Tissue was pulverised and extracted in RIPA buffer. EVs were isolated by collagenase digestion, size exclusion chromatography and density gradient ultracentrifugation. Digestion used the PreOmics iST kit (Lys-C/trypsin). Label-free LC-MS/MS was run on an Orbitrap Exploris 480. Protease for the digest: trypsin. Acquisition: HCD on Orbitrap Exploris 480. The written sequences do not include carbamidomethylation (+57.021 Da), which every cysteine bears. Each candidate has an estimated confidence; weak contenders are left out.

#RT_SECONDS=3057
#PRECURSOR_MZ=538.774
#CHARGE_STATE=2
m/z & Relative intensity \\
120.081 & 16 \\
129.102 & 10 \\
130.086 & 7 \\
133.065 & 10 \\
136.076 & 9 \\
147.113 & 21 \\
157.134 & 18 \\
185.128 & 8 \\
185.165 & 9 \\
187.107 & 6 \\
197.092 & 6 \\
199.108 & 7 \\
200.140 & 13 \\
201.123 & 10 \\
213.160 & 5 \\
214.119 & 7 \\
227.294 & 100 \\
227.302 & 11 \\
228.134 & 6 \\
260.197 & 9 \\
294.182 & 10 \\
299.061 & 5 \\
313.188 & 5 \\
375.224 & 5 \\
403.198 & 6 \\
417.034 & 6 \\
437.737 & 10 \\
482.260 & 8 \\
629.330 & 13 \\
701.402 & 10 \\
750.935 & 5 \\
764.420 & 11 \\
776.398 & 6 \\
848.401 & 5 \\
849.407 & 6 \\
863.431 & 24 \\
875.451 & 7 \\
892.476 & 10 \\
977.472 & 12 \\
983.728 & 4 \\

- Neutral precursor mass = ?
  Subtract 1.00728 from the m/z and multiply the result by 2: 1075.533 Da.

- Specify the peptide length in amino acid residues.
  9 residues long.

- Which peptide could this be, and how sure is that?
  VNSFFSTFK
Estimated confidence: 0.99
Alternative assignments: n/a

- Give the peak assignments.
  863.431 → y(7)
147.113 → y(1)
120.081 → F immonium
629.330 → y(5)
977.472 → y(8)
294.182 → y(2)
129.102 → y(1)-H2O
482.260 → y(4)
214.119 → b(2)
130.086 → y(1)-NH3
197.092 → b(2)-NH3
776.398 → y(6)

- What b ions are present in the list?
  b2.

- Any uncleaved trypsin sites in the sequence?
  The peptide contains none.

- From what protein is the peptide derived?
  Apolipoprotein A-IV (APOA4, P06727), residues 351 to 359.

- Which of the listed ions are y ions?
  y1, y2, y4, y5, y6, y7 and y8.